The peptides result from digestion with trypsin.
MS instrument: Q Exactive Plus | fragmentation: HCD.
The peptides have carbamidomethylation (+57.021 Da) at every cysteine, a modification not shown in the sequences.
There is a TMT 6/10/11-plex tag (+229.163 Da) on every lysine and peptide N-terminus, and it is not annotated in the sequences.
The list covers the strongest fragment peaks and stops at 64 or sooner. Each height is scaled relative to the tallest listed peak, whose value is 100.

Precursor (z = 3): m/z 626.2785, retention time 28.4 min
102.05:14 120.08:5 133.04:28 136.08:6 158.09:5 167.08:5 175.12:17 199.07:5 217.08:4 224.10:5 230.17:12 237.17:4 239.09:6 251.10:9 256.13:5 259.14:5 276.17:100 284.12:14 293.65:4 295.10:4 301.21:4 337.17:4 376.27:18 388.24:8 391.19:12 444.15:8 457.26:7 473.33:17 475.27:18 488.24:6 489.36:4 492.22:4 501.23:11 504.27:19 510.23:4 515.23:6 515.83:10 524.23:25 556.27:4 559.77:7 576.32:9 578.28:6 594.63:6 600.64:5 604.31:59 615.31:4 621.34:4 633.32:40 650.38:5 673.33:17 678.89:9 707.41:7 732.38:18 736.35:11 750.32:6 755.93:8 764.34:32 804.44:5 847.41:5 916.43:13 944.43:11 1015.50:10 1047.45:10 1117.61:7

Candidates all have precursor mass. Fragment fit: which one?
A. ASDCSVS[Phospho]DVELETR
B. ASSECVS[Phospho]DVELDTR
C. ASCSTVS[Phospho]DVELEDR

Pick B, ASSECVS[Phospho]DVELDTR.

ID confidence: confident, 99%
Fragment assignments:
175.12,y1
276.17,y2
391.19,y3
504.27,y4
633.32,y5
732.38,y6
847.41,y7
301.21,b1
388.24,b2
475.27,b3
604.31,b4
764.34,b5
158.09,y1-NH3
259.14,y2-NH3
615.31,y5-H2O
916.43,y8-H3PO4
1015.50,y9-H3PO4
457.26,b3-H2O
1047.45,b8-H3PO4
576.32,a4
736.35,a5
199.07,internal SE-H2O
217.08,internal SE
102.05,imm E
133.04,imm C(cam)
230.17,cleaved tag